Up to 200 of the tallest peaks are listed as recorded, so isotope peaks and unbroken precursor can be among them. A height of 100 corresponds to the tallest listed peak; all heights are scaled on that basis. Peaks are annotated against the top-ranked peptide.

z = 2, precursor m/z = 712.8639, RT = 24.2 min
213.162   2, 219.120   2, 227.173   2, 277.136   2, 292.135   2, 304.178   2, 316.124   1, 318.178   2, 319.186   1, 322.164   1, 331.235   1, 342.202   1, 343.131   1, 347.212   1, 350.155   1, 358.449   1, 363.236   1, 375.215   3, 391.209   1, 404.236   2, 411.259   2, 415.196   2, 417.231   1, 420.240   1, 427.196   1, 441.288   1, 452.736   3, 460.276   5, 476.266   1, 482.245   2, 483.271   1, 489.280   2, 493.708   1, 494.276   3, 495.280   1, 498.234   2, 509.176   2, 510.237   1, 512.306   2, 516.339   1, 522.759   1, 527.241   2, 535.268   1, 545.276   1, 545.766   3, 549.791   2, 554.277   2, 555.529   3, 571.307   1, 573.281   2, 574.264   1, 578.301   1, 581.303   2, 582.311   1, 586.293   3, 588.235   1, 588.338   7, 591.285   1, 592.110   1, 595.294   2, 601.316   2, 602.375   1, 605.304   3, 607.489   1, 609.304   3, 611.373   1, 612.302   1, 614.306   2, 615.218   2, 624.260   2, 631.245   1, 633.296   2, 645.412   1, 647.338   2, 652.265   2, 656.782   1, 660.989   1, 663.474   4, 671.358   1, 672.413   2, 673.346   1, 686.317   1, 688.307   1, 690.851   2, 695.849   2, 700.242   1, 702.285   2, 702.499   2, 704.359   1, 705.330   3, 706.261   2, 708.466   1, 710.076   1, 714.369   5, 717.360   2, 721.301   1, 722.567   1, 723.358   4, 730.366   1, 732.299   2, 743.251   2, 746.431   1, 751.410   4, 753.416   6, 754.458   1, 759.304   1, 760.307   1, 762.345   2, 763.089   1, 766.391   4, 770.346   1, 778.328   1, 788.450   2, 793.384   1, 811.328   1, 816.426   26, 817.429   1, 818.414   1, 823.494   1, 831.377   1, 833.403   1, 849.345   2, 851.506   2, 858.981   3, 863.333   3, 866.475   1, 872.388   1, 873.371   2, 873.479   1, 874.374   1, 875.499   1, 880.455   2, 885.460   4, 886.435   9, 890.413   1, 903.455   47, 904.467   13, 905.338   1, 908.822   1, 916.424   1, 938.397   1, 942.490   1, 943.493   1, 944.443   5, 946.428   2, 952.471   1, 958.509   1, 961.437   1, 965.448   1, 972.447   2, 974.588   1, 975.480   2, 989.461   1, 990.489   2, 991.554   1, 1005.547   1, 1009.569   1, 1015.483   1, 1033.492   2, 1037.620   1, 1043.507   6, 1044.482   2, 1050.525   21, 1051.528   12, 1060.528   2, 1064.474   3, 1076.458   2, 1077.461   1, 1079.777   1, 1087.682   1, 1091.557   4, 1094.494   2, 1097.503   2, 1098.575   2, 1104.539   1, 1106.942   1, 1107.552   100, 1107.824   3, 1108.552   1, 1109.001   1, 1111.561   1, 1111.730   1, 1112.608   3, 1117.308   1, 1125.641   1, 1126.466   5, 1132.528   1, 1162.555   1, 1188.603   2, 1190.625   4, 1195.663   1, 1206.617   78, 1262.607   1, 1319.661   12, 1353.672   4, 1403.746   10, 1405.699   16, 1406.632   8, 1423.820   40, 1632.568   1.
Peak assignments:
m/z 331.235: y3+ +LAK
m/z 460.276: y4+ +E
m/z 588.338: y5+ +Q
m/z 816.426: y7+ +NN
m/z 903.455: y8+ +S
m/z 1050.525: y9+ +F
m/z 1107.552: y10+ +G
m/z 554.277: y10++
m/z 1206.617: y11+ +V
m/z 1353.672: y12+ +F
m/z 318.178: b3+ +AFV
m/z 609.304: b6+ +GFS
m/z 723.358: b7+ +N
m/z 965.448: b9+ +NQ
m/z 1094.494: b10+ +E
m/z 571.307: y5-NH3+
m/z 886.435: y8-NH3+
m/z 1033.492: y9-NH3+
m/z 545.276: y10-H2O++
m/z 545.766: y10-NH3++
m/z 1188.603: y11-H2O+
m/z 595.294: y11-NH3++
m/z 591.285: b6-H2O+
m/z 705.330: b7-H2O+
m/z 704.359: p-NH3++
m/z 316.124: internal SNN
m/z 817.429: y7+ iso1
m/z 1051.528: y9+ iso1
m/z 1108.552: y10+ iso1
Interpretation: AFVGFSNNQELAK [near certain, 99%]
Modified residues: none
Mass error: +2.6 ppm
Explained intensity: 48%
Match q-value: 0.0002
Neutral mass: 1423.713 Da
Residues the ladder does not order: L11-K13

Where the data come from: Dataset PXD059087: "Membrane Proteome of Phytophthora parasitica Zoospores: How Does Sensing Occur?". Organism of origin: Phytophthora nicotianae. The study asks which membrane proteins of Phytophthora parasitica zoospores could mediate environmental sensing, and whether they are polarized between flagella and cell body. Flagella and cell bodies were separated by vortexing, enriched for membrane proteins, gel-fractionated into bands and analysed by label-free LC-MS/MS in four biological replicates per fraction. Recorded for this sample: material: zoospore flagella membrane fraction; time: zoospore stage; medium: V8 liquid medium, then 2% water agar for 7 days, zoospores released in water; extract: membrane-enriched (Mem-PER), SDS-PAGE gel band in-gel tryptic digest. Digest: trypsin. The instrument was timsTOF Pro.